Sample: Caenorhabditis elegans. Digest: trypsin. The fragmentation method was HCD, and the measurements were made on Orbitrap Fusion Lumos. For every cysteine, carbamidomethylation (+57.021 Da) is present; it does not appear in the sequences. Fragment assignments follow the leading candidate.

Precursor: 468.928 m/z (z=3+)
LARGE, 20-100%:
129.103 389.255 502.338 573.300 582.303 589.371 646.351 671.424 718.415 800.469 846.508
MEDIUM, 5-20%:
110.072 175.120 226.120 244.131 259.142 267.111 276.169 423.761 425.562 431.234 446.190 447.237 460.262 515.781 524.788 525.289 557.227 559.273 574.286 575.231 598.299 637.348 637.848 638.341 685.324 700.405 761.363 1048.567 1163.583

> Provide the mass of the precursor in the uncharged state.
The m/z less the proton mass (1.00728), all multiplied by 3, is 1403.762 Da.

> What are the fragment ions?
175.120	y1 +R
276.169	y2 +T
389.255	y3 +I
502.338	y4 +I
589.371	y5 +S
718.415	y6 +E
846.508	y7 +K
423.761	y7(2+)
1048.567	y9 +SD
524.788	y9(2+)
1163.583	y10 +D
582.303	y10(2+)
646.351	y11(2+) +K
431.234	y11(3+)
559.273	b5
259.142	y2-17
700.405	y6-18
515.781	y9-18(2+)
573.300	y10-18(2+)
637.348	y11-18(2+)
244.131	internal KD
446.190	internal KDSD
525.289	y9(2+) 13C
637.848	y11-18(2+) 13C

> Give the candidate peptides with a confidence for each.
IKDSDKESIITR (99%)